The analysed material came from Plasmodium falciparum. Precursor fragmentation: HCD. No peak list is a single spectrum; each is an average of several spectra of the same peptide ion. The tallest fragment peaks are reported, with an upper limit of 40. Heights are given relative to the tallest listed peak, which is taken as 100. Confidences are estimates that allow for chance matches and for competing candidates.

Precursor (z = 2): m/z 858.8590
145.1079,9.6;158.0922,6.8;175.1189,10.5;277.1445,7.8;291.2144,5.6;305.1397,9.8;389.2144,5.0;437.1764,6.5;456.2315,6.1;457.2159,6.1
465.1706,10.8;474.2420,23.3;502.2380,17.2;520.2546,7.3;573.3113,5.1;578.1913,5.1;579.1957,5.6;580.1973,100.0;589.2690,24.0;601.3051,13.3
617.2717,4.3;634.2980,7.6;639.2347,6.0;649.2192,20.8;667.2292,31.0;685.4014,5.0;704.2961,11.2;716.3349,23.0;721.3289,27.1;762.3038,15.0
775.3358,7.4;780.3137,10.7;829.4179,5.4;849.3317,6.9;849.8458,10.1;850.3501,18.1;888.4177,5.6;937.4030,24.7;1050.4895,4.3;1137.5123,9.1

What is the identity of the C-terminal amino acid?
Arginine, written R.

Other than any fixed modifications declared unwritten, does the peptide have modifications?
Yes: an iTRAQ 4-plex tag on the N-terminus, carbamidomethylation on C1 and carbamidomethylation on C2.

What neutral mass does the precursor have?
Subtract 1.00728 from the m/z and multiply the result by 2: 1715.703 Da.

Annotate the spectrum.
y_1 +R	175.1189
y_3 +VD	389.2144
y_4 +M	520.2546
y_5 +N	634.2980
y_6 +S	721.3289
y_8 +SE	937.4030
y_9 +I	1050.4895
y_10 +S	1137.5123
b_1 +(itraq4)-C(cam)	305.1397
b_2 +C(cam)	465.1706
b_3 +D	580.1973
b_4 +S	667.2292
b_5 +I	780.3137
y_1-NH3	158.0922
y_4-H2O	502.2380
y_5-NH3	617.2717
y_6-NH3	704.2961
b_4-H2O	649.2192
b_5-H2O	762.3038
b_6-H2O	849.3317
a_1	277.1445
a_2	437.1764
a_4	639.2347
parent-H2O^2	849.8458
cleaved tag	145.1079
parent-H2O^2+i	850.3501

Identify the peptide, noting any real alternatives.
(itraq4)-C(cam)C(cam)DSISESNMVDR
Match confidence: 99%

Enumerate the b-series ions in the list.
b1, b2, b3, b4 and b5.

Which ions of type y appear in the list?
y1, y3, y4, y5, y6, y8, y9 and y10.

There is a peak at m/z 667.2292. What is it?
Ion: b_4. m/z: 667.2292. Corresponds to the first 4 residues (CCDS), charge 1+.